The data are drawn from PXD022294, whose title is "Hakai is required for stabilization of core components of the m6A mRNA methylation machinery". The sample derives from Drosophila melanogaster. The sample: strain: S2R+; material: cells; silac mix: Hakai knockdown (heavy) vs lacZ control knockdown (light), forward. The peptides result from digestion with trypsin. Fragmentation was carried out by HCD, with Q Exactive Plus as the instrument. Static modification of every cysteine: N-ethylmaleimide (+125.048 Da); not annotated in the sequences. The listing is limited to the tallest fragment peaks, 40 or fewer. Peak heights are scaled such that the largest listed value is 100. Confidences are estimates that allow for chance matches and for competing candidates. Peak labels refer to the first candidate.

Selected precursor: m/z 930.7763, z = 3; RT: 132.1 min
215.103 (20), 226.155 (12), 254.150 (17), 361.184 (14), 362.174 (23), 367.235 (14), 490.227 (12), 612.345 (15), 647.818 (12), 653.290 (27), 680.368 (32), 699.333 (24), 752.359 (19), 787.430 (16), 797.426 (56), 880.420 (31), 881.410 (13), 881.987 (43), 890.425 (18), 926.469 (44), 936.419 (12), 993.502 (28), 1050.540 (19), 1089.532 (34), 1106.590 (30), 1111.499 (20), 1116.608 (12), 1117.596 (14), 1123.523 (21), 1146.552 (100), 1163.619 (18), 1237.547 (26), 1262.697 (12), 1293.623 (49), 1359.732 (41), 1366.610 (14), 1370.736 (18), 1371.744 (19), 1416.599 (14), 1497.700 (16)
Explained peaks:
b2+	215.10
b9-H2O++	490.23
y5+	612.35
y7+	797.43
y8+	926.47
y9+	1089.53
b10+	1111.50
y10+	1146.55
y11+	1293.62
b12-H2O+	1366.61
b13+	1497.70
Proposed peptide: DVLDDK[+8.0142]SDTNWSLFGYEGQTNELK[+8.0142]
ID confidence: strong, 90%
Mods: a heavy SILAC label on K6 and a heavy SILAC label on K24; Intensity explained: 39%; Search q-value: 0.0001; Taxon: Drosophila melanogaster